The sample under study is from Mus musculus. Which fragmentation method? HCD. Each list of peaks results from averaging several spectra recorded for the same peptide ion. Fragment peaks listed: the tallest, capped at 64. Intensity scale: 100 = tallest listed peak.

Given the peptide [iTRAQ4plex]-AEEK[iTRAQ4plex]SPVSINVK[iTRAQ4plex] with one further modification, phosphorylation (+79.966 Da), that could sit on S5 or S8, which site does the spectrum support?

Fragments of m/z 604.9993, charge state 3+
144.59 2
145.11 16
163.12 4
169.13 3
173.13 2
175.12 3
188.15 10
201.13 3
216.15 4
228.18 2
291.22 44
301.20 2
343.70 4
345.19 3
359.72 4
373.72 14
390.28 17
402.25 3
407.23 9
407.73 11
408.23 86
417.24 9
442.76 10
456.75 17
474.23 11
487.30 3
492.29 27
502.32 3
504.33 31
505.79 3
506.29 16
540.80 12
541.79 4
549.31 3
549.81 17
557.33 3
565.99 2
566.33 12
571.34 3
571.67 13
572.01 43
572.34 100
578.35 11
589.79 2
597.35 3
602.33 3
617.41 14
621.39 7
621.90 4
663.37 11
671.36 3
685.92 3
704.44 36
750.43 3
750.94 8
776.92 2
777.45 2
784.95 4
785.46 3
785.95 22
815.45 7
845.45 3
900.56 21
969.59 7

The site is S5: [iTRAQ4plex]-AEEK[iTRAQ4plex]S[Phospho]PVSINVK[iTRAQ4plex]. The site that agrees with y5 at 704.44 and y7 at 900.56 is S5 and not S8.

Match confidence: 0.99
Fragment ions: 291.22 -> y1; 390.28 -> y2; 504.33 -> y3; 617.41 -> y4; 704.44 -> y5; 900.56 -> y7; 216.15 -> b1; 345.19 -> b2; 474.23 -> b3; 373.72 -> b4^2; 487.30 -> y3-NH3; 969.59 -> y8-H3PO4; 621.39 -> y9-H3PO4^2; 685.92 -> y10-H3PO4^2; 750.43 -> y11-H3PO4^2; 815.45 -> b5-H3PO4; 408.23 -> b5-H3PO4^2; 456.75 -> b6-H3PO4^2; 506.29 -> b7-H3PO4^2; 549.81 -> b8-H3PO4^2; 589.79 -> b8-H2O^2; 663.37 -> b10-H3PO4^2; 188.15 -> a1; 572.34 -> p-H3PO4^3; 173.13 -> int(SI-CO); 201.13 -> int(SI); 402.25 -> int(EK[iTRAQ4plex]); 145.11 -> intact tag; 621.90 -> y9-H3PO4^2+i